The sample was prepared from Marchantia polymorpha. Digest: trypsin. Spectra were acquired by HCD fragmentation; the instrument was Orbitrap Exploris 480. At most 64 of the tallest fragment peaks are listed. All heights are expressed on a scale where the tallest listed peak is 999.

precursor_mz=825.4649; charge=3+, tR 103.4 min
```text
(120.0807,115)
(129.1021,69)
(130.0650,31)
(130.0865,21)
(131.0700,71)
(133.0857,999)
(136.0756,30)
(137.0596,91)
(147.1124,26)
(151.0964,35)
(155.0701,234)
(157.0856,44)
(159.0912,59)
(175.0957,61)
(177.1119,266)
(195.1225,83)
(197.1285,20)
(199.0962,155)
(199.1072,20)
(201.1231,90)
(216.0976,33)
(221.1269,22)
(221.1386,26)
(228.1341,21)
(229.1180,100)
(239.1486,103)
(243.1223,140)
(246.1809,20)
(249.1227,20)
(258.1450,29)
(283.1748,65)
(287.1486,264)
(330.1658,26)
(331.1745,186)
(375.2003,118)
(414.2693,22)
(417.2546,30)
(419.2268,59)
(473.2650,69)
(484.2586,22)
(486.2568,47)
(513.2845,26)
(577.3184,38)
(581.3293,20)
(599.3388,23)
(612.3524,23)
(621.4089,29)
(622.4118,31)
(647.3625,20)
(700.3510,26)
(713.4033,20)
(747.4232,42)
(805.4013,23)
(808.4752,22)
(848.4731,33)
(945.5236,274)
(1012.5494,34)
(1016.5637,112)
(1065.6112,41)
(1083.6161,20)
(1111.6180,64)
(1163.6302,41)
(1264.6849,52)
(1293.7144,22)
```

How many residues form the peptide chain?
It has 24 residues.

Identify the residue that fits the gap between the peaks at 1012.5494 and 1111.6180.
Difference 99.0686, in line with valine (V) (residue mass 99.0684).

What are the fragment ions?
147.1124: y1, 246.1809: y2, 577.3184: y5, 747.4232: y7, 848.4731: y8, 945.5236: y9, 473.2650: y9 2+, 1016.5637: y10, 1163.6302: y11, 1264.6849: y12, 229.1180: b2, 330.1658: b3, 486.2568: b5, 599.3388: b6, 1012.5494: b10, 1111.6180: b11, 129.1021: y1-H2O, 130.0865: y1-NH3, 581.3293: b6-H2O, 1293.7144: b13-H2O, 647.3625: b13-H2O 2+, 201.1231: a2, 1083.6161: a11, 258.1450: internal TGV, 283.1748: internal KPG, 419.2268: internal VTFA, 484.2586: internal PGMVV, 120.0807: imm. F

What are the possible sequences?
1) VETGVIKPGMVVTFAPTGLTTEVK - fairly high

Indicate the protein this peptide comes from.
isoleucine--tRNA ligase (AXG93_4689s1280, A0A176WLX9), residues 255 to 278; number of other genes with the same peptide: 2.

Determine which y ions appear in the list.
y1, y2, y5, y7, y8, y9, y10, y11 and y12.

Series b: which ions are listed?
b2, b3, b5, b6, b10 and b11.